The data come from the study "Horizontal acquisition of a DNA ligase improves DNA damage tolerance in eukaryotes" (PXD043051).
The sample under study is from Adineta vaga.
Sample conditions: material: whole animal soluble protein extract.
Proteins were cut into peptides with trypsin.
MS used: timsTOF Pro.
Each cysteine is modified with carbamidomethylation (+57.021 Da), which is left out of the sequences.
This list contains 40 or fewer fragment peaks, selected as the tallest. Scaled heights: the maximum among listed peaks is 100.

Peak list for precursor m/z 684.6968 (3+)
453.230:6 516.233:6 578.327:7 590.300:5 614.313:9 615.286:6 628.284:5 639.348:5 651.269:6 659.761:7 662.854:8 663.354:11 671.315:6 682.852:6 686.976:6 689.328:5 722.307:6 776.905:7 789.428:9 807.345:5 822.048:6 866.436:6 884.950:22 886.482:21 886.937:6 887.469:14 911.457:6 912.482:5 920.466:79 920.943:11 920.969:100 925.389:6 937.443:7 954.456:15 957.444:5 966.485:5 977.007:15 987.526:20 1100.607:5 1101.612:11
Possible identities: {"VLASEDISHITPT[-18.0106]QGFNIK": "moderate", "VLASEDISHIT[-18.0106]PTQGFNIK": "very low"}
Precursor neutral mass: 2051.069 Da
Peaks accounted for (best match): 578.327 y5; 789.428 y7; 886.482 y8; 987.526 y9; 1100.607 y10; 662.854 y12++; 776.905 y14++; 884.950 y16++; 590.300 y16+++; 920.466 y17++; 977.007 y18++; 911.457 y17-H2O++; 663.354 y12++ 13C; 920.969 y17++ 13C